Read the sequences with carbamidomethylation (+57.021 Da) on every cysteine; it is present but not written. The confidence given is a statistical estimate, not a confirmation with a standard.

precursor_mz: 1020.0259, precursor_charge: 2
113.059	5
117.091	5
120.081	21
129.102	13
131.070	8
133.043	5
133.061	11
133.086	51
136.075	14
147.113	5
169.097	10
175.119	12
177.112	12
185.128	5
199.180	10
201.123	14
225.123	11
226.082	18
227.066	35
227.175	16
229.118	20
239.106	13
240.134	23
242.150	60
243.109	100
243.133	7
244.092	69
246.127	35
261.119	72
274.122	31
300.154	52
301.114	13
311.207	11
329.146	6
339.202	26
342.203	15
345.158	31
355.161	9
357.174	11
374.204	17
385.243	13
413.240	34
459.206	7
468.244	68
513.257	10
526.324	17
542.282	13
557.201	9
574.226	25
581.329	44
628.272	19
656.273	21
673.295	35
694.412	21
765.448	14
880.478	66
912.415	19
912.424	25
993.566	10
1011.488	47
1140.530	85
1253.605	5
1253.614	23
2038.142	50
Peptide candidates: {"CLANDVPAAVEILADIIQN": "99%"}
Calculated mass: 2038.0405 Da
Error: -1.6 ppm
Intensity explained: 63%
Bond coverage: 12 of 18
Observed mass: 2038.037 Da
Peak labels:
113.059	5 (?)
117.091	5 (?)
120.081	21 (?)
129.102	13 (?)
131.070	8 (?)
133.043	5 (a1)
133.061	11 (y1)
133.086	51 (?)
136.075	14 (?)
147.113	5 (?)
169.097	10 (?)
175.119	12 (?)
177.112	12 (?)
185.128	5 (?)
199.180	10 (?)
201.123	14 (?)
225.123	11 (?)
226.082	18 (?)
227.066	35 (?)
227.175	16 (?)
229.118	20 (?)
239.106	13 (?)
240.134	23 (internal PAA)
242.150	60 (internal AAV)
243.109	100 (y2-H2O)
243.133	7 (?)
244.092	69 (y2-NH3)
246.127	35 (a2)
261.119	72 (y2)
274.122	31 (b2)
300.154	52 (internal AVE)
301.114	13 (internal AND)
311.207	11 (?)
329.146	6 (internal NDV)
339.202	26 (internal VPAA)
342.203	15 (internal VEI)
345.158	31 (b3)
355.161	9 (?)
357.174	11 (y3-NH3)
374.204	17 (y3)
385.243	13 (?)
413.240	34 (internal AVEI)
459.206	7 (b4)
468.244	68 (internal PAAVE)
513.257	10 (?)
526.324	17 (?)
542.282	13 (?)
557.201	9 (b5-NH3)
574.226	25 (b5)
581.329	44 (internal PAAVEI)
628.272	19 (?)
656.273	21 (b6-NH3)
673.295	35 (b6)
694.412	21 (?)
765.448	14 (?)
880.478	66 (?)
912.415	19 (?)
912.424	25 (b9)
993.566	10 (?)
1011.488	47 (b10)
1140.530	85 (b11)
1253.605	5 (?)
1253.614	23 (b12)
2038.142	50 (?)

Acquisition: Species listed for the study: Spodoptera frugiperda and Trichoplusia ni. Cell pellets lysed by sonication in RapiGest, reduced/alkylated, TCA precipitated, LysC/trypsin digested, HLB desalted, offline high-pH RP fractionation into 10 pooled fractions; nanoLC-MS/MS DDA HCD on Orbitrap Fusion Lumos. Protein cleavage by trypsin. Where isotope peaks gave a fragment's charge, it was converted to its singly charged m/z.